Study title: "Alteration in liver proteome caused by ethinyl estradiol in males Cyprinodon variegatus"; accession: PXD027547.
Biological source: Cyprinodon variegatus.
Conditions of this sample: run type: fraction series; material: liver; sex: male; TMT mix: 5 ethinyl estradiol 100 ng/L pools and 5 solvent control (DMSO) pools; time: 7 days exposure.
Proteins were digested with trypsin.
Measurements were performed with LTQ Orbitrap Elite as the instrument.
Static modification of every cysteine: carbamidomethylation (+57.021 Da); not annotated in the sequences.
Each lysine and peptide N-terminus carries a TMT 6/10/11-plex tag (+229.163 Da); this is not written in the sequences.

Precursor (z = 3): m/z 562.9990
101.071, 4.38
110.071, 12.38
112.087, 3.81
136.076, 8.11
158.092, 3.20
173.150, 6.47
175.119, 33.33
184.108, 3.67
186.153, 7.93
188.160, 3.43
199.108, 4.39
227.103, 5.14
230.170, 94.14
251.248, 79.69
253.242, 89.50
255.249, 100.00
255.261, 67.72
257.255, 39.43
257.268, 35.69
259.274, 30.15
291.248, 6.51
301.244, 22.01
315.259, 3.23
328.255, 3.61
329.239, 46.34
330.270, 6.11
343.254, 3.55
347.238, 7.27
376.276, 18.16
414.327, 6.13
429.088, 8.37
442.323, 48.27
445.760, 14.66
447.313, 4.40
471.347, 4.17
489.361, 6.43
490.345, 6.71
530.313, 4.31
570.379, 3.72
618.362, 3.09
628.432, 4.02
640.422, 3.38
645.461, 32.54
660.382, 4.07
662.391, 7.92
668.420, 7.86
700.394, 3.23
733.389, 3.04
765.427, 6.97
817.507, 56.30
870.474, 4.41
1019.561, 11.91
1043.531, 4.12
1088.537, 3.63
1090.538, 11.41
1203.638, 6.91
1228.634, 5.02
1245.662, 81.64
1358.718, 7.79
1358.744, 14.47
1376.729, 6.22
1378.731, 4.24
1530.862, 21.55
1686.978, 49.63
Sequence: VLPESDGDKLR [99%]
Mods: only the fixed ones
Chemical formula: C68[13C]8H129N17[15N]2O23
Monoisotopic mass: 1685.9718 Da
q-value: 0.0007
Residues whose order the peaks leave open: P3-E4, S5-D6, G7-D8
Annotation:
230.170 intact tag
1245.662 y9
817.507 y5
1686.978 prec
442.323 b2
329.239 b1
175.119 y1
645.461 y3
301.244 a1
1358.744 y10
1019.561 y7
668.420 b4
414.327 a2
1228.634 y9-NH3
870.474 b6
530.313 int GDK
628.432 y3-NH3
112.087 imm(R-NH3)
640.422 a4
700.394 b9++
158.092 y1-NH3